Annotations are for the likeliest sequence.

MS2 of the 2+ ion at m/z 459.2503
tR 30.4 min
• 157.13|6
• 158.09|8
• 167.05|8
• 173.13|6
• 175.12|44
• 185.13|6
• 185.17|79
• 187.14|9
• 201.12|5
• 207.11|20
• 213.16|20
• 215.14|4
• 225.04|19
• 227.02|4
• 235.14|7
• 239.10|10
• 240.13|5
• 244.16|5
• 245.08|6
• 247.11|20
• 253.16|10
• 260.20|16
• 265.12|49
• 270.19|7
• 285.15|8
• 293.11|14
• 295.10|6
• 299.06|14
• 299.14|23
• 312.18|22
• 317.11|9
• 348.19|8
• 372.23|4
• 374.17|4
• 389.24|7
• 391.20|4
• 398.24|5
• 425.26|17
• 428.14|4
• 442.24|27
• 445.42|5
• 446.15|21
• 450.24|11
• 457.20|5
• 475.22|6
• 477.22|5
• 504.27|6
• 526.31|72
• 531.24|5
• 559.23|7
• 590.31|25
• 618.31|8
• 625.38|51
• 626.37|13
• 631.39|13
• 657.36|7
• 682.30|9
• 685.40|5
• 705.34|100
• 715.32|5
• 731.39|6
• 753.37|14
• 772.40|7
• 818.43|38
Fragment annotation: y2 +IK = 260.20, y3 +E = 389.24, y4 +D = 504.27, y5 +N = 618.31, y6 +S = 705.34, y7 +L = 818.43, b2 +VL = 213.16, b7-H2O = 753.37, a2 = 185.17, p-H2O++ = 450.24, internal-SND = 317.11, internal-SNDE = 446.15
Proposed sequence: VLSNDEIK
Confidence in the match: 99%
Calculated monoisotopic mass: 916.4866 Da
Precursor mass error: -0.6 ppm
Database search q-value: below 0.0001
From protein: Type 2 topoisomerase subunit B (gyrB, O67137)
Location: 466-473
Residues the ladder does not order: I7-K8

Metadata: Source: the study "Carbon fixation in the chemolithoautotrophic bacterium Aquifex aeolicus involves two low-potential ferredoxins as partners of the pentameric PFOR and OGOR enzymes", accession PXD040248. The analysed material came from Aquifex aeolicus. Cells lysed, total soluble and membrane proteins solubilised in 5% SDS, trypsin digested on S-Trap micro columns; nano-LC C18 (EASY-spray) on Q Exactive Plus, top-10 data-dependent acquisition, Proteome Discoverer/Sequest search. The sample: strain: VF5; material: cells; medium: SME mineral medium with thiosulfate under H2/CO2; time: late exponential phase; extract: total protein extract (5% SDS), S-Trap digestion. For digestion, trypsin was used. Fragmentation was done with HCD.